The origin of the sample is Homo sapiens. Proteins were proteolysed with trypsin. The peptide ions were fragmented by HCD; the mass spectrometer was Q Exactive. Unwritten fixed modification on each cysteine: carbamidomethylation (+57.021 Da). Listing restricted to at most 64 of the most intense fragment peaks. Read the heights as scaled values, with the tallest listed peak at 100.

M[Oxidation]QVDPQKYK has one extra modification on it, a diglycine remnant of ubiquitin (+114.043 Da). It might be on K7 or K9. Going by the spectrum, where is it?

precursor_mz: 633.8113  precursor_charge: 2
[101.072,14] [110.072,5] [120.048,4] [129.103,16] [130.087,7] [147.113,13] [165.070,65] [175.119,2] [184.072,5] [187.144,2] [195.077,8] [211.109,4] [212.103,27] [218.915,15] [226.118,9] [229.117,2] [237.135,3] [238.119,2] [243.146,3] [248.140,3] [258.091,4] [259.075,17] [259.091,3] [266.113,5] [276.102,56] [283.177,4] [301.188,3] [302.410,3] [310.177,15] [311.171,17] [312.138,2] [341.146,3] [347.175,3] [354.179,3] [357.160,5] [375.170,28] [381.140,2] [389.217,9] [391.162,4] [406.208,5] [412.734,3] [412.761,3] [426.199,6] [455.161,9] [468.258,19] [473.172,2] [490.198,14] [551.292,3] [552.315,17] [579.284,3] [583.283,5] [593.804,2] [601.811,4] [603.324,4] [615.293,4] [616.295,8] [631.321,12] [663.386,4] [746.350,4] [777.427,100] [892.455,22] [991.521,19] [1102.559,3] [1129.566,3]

The modification is located at K7, i.e. M[Oxidation]QVDPQK[GG]YK. ion(s): y(1) at 147.113 and y(2) at 310.177 | fits: K7 | does not fit: K9.

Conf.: 0.99
Fragment matches:
y(5): 777.427
b(2): 276.102
b(3): 375.170
b(2)-CH4SO: 212.103
y(6): 892.455
int. PQK[GG]: 468.258
y(7): 991.521
y(3): 552.315
b(3)-CH4SO: 311.171
b(2)-NH3: 259.075
y(1)-H2O: 129.103
y(2): 310.177
b(4): 490.198
Imm-Q: 101.072
y(1): 147.113
int. PQK[GG]Y: 631.321
y(5)++: 389.217
int. PQ: 226.118
y(1)-NH3: 130.087
b(4)-CH4SO: 426.199
int. DPQK[GG]: 583.283
int. K[GG]Y: 406.208
b(3)-H2O: 357.160
precursor-CH4SO++: 601.811
b(2)-H2O: 258.091
a(1): 120.048
y(8)-H2O++: 551.292
int. DPQ: 341.146
a(3): 347.175
y(8)-NH3: 1102.559
b(4)-NH3: 473.172